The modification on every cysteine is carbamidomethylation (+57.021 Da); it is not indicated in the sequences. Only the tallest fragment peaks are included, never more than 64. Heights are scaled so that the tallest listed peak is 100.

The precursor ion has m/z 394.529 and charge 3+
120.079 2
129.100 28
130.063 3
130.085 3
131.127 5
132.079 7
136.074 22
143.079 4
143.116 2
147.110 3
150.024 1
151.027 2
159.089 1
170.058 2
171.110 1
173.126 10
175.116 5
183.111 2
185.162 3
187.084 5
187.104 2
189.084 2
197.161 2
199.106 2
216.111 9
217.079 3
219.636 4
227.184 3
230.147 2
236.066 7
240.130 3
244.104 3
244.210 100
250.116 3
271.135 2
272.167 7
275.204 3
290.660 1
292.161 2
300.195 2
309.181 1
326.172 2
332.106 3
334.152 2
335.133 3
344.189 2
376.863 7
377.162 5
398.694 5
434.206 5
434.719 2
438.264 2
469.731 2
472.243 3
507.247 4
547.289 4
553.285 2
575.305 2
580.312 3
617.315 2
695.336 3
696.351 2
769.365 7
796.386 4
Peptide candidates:
  GWAATDNKYR (firm)
Mods: none | Explained intensity: 17% | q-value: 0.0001 | Residues the ladder does not order: G1-W2, N7-Y9
Ion assignments: 175.116 [y(1)], 580.312 [y(4)], 290.660 [y(4)++], 695.336 [y(5)], 796.386 [y(6)], 398.694 [y(6)++], 469.731 [y(8)++], 244.104 [b(2)], 216.111 [a(2)], 136.074 [imm. Y], 159.089 [imm. W]
Probable co-eluting peptide: TKNYPTVSEDYKK/4 at m/z 393.95, with 147.110 [y(1)], 230.147 [b(2)], 275.204 [y(2)], 344.189 [b(3)], 438.264 [y(3)], 507.247 [b(4)], 769.365 [y(6)]

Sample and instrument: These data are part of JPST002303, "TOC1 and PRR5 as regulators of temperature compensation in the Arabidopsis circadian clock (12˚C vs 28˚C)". The origin of the sample is Arabidopsis thaliana. Protease for the digest: trypsin. Peptides were fragmented with HCD and the spectra were recorded on Orbitrap Exploris 480.